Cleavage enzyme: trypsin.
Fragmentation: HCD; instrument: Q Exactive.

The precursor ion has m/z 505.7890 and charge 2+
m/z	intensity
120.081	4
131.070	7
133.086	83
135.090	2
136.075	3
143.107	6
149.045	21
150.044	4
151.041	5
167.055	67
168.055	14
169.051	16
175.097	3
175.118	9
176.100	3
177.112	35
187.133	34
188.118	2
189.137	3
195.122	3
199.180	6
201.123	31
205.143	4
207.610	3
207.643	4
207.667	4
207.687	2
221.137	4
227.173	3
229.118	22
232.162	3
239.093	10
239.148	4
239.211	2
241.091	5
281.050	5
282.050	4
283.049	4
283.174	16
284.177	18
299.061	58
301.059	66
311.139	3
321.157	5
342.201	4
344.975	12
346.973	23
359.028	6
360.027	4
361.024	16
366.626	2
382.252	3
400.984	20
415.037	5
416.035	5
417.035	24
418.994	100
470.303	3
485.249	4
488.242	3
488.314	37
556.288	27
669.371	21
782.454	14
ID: DLLIAFYR
Match confidence: 0.99
Also possible: none in contention
Mods: none; Monoisotopic mass: 1009.5597 Da; Explained intensity: 15%; Bond coverage: 5 of 7; Precursor neutral mass: 1009.563 Da; Stretches of unproven order: D1-L2, F6-Y7
Ion assignments:
120.081	4	imm(F)
131.070	7	unknown
133.086	83	unknown
135.090	2	unknown
136.075	3	imm(Y)
143.107	6	unknown
149.045	21	unknown
150.044	4	unknown
151.041	5	unknown
167.055	67	unknown
168.055	14	unknown
169.051	16	unknown
175.097	3	unknown
175.118	9	y1
176.100	3	unknown
177.112	35	unknown
187.133	34	unknown
188.118	2	unknown
189.137	3	unknown
195.122	3	unknown
199.180	6	unknown
201.123	31	a2
205.143	4	unknown
207.610	3	unknown
207.643	4	unknown
207.667	4	unknown
207.687	2	unknown
221.137	4	unknown
227.173	3	unknown
229.118	22	b2
232.162	3	unknown
239.093	10	unknown
239.148	4	unknown
239.211	2	unknown
241.091	5	unknown
281.050	5	unknown
282.050	4	unknown
283.049	4	unknown
283.174	16	unknown
284.177	18	unknown
299.061	58	unknown
301.059	66	unknown
311.139	3	unknown
321.157	5	y2-NH3
342.201	4	b3
344.975	12	unknown
346.973	23	unknown
359.028	6	unknown
360.027	4	unknown
361.024	16	unknown
366.626	2	unknown
382.252	3	unknown
400.984	20	unknown
415.037	5	unknown
416.035	5	unknown
417.035	24	unknown
418.994	100	unknown
470.303	3	unknown
485.249	4	y3
488.242	3	unknown
488.314	37	unknown
556.288	27	y4
669.371	21	y5
782.454	14	y6